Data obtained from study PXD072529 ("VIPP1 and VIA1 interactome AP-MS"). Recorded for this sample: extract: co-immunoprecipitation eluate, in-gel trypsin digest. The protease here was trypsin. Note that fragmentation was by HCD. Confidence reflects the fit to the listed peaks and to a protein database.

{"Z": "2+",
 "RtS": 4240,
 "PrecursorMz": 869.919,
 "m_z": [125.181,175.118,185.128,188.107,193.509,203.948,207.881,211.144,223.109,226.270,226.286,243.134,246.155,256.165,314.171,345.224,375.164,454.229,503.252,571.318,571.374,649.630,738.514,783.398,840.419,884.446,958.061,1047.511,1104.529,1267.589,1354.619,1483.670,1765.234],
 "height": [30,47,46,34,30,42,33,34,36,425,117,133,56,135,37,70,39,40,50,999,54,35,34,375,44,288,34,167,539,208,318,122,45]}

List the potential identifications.
AALESYGYTPDPEVAR
Conf.: almost certain, 99%

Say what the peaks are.
y1 = 175.118, int AL = 185.128, int LE = 243.134, y2 = 246.155, b3 = 256.165, int ALE = 314.171, y3 = 345.224, b5-H2O = 454.229, y5 = 571.318, y7 = 783.398, y8 = 884.446, y9 = 1047.511, y10 = 1104.529, y11 = 1267.589, y12 = 1354.619, y13 = 1483.670

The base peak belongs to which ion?
The signal at m/z 571.318 corresponds to y5, namely the last 5 residues (PEVAR), charge 1+.